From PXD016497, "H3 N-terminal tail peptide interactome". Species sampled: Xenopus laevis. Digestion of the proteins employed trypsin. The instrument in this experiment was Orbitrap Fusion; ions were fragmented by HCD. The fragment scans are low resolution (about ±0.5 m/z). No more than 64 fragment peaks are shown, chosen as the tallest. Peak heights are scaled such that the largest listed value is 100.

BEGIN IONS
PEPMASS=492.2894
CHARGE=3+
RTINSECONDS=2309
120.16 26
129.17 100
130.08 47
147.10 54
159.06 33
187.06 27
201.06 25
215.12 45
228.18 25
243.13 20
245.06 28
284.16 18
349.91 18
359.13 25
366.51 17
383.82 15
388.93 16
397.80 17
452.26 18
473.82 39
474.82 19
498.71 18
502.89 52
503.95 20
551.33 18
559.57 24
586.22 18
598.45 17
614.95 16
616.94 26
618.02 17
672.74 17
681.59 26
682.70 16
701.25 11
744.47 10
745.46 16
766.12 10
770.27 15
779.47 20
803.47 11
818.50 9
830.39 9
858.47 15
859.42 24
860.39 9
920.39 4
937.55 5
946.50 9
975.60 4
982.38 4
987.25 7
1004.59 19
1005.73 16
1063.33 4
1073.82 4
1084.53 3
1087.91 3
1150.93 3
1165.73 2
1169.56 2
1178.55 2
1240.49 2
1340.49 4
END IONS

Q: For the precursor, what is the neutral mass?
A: 1473.846 Da, which is the difference m/z − 1.00728 multiplied by 3.

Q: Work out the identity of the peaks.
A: y1 +K at 147.10; y3++ +LL at 187.06; y6 +YKD at 779.47; y8 +PK at 1004.59; y8++ at 502.89; y9++ +I at 559.57; y10++ +D at 616.94; y11++ +E at 681.59; b2 +LE at 243.13; b7 at 859.42; y1-H2O at 129.17; y5-H2O at 598.45; b9-H2O at 1084.53; a2 at 215.12; b7 13C at 860.39

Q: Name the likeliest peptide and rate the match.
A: LEDIPKYKDLLK
Certainty: very strong

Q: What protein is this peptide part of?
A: 26S proteasome non-ATPase regulatory subunit 12 (Psmd12, Q7ZTL2), residues 308 to 319; number of other genes with the same peptide: 4.

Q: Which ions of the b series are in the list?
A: b2 and b7.

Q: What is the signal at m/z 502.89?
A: Ion: y8++. m/z: 502.89. Corresponds to the last 8 residues (PKYKDLLK), charge 2+.